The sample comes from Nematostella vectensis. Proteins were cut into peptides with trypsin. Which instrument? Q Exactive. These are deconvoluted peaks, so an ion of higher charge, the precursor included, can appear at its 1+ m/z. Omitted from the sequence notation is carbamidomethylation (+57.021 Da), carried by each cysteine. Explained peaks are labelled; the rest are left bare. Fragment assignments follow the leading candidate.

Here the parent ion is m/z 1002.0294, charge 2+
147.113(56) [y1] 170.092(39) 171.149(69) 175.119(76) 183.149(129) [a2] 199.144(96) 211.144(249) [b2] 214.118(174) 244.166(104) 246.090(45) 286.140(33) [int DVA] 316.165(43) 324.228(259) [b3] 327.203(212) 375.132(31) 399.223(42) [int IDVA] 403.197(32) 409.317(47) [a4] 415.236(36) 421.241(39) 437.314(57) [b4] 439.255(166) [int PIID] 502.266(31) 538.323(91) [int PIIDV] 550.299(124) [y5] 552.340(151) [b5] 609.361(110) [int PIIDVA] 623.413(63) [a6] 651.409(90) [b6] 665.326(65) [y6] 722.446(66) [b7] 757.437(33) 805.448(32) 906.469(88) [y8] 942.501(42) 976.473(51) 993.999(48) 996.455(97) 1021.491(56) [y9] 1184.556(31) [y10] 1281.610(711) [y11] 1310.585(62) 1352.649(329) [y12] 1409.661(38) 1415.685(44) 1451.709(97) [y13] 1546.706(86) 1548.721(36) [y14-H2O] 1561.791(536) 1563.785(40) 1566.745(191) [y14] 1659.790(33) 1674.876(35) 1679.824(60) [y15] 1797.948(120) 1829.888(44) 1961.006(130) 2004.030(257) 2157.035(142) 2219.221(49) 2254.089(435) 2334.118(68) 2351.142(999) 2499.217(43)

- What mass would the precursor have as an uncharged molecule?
  First m/z − 1.00728, then × 2: 2002.044 Da.

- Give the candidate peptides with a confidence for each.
  LPIIDVAPYDLQDGAQFK
Probability: 99%